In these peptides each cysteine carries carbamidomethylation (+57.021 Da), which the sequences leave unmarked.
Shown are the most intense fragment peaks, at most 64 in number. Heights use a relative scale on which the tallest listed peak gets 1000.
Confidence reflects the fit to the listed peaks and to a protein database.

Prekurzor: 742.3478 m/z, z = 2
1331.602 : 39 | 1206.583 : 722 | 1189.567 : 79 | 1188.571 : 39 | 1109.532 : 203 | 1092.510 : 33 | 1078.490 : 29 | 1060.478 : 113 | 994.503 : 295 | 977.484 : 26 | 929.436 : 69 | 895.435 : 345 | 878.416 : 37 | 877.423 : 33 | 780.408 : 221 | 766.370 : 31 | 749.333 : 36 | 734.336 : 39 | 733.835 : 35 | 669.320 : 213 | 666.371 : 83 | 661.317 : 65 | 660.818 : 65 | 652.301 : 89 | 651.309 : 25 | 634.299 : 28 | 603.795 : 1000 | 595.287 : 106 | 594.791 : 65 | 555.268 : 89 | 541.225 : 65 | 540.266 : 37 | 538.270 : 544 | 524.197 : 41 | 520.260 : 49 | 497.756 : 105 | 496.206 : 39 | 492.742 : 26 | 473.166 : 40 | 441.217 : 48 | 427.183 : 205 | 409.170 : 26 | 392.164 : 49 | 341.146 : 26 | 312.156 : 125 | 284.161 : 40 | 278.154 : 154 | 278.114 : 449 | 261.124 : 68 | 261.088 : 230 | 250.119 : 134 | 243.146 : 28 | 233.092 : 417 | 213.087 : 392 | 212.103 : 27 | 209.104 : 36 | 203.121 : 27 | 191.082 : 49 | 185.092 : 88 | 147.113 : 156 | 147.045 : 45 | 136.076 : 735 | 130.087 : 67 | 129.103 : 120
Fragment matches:
y10++ 603.795
Y immonium 136.076
y10 1206.583
y4 538.270
b2 278.114
internal PD 213.087
y7 895.435
y8 994.503
b2-NH3 261.088
y6 780.408
internal PDVDNK 669.320
internal PDVD 427.183
y9 1109.532
y1 147.113
y2 278.154
a2 250.119
internal PDV 312.156
y1-H2O 129.103
y10-NH3++ 595.287
y8++ 497.756
y11-NH3++ 652.301
y9++ 555.268
internal PD-CO 185.092
y5 666.371
y10-NH3 1189.567
y2-NH3 261.124
y1-NH3 130.087
internal PDVDN 541.225
y10-H2O++ 594.791
y11++ 660.818
y11++ iso1 661.317
y4-H2O 520.260
internal PYM 392.164
y3 441.217
b4-NH3 473.166
p-NH3++ iso1 734.336
y10-H2O 1188.571
y7-NH3 878.416
p-NH3++ 733.835
y9-NH3 1092.510
y7-H2O 877.423
internal NK 243.146
internal NP 212.103
y8-NH3 977.484
Leading candidate: YNPDVDNKPYMK, 99%
Formula: C66H98N16O21S
Calculated mass: 1482.6813 Da
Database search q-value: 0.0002
From protein: Succinate dehydrogenase iron-sulfur subunit (VC_2088, Q9KQB2)

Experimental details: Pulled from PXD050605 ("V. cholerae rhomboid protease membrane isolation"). Organism of origin: Vibrio cholerae O1 biovar El Tor str. N16961. Experimental condition: strain: N16961; material: membrane fraction; fraction: gel band 10. Digestion enzyme: trypsin. Acquisition was done on Orbitrap Fusion Lumos.